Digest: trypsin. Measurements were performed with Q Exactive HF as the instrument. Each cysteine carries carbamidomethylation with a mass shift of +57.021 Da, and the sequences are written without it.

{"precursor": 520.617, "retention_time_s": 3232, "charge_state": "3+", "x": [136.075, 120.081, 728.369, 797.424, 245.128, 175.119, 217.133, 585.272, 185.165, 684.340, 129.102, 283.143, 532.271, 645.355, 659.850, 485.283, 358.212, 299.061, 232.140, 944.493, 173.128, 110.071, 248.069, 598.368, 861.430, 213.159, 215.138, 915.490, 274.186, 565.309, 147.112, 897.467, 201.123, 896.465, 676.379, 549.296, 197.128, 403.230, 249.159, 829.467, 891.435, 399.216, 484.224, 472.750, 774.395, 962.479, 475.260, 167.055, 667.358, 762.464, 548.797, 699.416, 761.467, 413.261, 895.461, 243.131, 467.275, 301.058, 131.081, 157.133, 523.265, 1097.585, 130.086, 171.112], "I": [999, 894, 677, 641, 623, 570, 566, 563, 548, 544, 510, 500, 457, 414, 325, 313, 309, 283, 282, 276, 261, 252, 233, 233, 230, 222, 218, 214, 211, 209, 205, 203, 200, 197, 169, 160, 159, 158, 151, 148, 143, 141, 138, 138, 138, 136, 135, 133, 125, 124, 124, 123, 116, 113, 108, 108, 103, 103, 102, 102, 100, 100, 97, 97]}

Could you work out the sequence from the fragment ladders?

A precursor at m/z 520.617 with charge 3+ means a neutral mass of 1558.829 Da.

y series, C-terminal end first, starting from the mass of water plus a proton (19.018):
y1 175.119: +156.101 = R
y2 274.186: +99.067 = V
y3 403.230: +129.044 = E
y4 532.271: +129.041 = E
y5 645.355: +113.084 = L/I
y6 774.395: +129.040 = E
y7 861.430: +87.035 = S
y8 962.479: +101.049 = T
How far from the last y ion to MH+? 597.36 = residues not identified by this step

In the b series, reading runs from the N-terminus and begins at a proton (1.007):
b? 485.283: +484.276 = residues not identified by this step
b? 598.368: +113.085 = L/I
b? 699.416: +101.048 = T
b? 915.490: +216.074 = perhaps D + T, or E + S (order unknown)

Combined: [484.276]LTSELEEVR. These steps give only the mass of each gap. Any L could be I.

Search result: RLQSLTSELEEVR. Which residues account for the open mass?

484.276: RLQS, 484.276 by calculation
Peptide mass: 1558.831 Da (calculated).

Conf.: 0.99
Matched peaks: y1 (175.119); y2 (274.186); y3 (403.230); y4 (532.271); y5 (645.355); y6 (774.395); y7 (861.430); y8 (962.479); b4 (485.283); b5 (598.368); b6 (699.416); b8 (915.490); b4-H2O (467.275)